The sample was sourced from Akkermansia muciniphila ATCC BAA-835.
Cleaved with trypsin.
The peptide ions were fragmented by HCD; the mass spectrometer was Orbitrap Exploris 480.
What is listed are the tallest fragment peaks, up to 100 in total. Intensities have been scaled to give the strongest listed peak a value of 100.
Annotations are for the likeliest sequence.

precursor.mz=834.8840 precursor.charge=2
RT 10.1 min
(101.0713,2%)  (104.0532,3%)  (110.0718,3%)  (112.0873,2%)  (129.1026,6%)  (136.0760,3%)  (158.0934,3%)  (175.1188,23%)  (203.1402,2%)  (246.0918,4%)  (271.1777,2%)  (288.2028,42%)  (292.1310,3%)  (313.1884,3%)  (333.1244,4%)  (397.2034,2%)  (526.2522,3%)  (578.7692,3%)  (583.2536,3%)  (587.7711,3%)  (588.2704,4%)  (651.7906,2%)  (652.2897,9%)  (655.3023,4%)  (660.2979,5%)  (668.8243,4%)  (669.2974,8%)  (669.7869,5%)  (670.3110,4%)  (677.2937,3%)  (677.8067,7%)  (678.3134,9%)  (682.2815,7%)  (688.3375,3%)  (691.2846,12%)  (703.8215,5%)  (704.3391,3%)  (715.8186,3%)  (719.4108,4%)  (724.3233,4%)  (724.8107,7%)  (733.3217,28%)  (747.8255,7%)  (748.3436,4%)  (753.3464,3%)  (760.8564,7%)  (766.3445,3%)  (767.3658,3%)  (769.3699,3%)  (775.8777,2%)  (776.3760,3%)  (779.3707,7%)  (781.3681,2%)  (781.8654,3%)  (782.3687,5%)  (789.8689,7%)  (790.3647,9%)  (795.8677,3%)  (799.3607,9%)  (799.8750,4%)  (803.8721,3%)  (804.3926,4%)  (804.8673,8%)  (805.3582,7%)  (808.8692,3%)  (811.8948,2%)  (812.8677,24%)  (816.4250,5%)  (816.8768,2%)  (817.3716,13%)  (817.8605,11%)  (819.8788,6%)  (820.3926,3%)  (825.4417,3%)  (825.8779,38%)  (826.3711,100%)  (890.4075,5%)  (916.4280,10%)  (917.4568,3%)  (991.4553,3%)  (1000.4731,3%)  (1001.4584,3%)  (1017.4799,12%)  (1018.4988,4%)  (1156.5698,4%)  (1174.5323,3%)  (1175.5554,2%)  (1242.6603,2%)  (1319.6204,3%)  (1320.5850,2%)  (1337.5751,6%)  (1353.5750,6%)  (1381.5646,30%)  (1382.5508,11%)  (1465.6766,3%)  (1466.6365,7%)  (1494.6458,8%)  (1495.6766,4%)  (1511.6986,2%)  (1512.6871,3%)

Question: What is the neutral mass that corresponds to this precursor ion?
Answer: By the relation M = (m/z − 1.00728) × 2, M is 1667.753 Da.

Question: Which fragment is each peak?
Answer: p-NH3++ 826.37 | y2 288.20 | p-H2O++ 825.88 | b11 1381.56 | y1 175.12 | y8 1017.48 | b11++ 691.28 | y7 916.43 | b5 652.29 | y5 678.31 | b12 1494.65 | b12++ 747.83 | y6 779.37 | y12-NH3++ 760.86 | b11-H2O++ 682.28 | a11 1353.58 | y11-NH3++ 703.82 | b7 890.41 | y9-NH3 1156.57 | b2 246.09 | b3 333.12 | y10++ 668.82 | b6 753.35 | imm(H) 110.07 | imm(Y) 136.08 | y12++ 769.37 | y9-NH3++ 578.77 | imm(M) 104.05 | b9++ 583.25 | y10-NH3 1319.62 | b8 991.46 | y1-NH3 158.09 | y2-NH3 271.18 | imm(R-NH3) 112.09

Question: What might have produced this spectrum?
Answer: MNSYRTHTC[+71.0371]SELR (fairly confident)

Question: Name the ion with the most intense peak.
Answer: The peak at m/z 826.3711 is assigned to p-NH3++, which represents the whole peptide after loss of ammonia.

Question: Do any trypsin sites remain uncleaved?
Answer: Missed cleavages: 1; C-terminal to R5.

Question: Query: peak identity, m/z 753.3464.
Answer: The peak at m/z 753.3464 is b6: the first 6 residues (MNSYRT), charge 1+.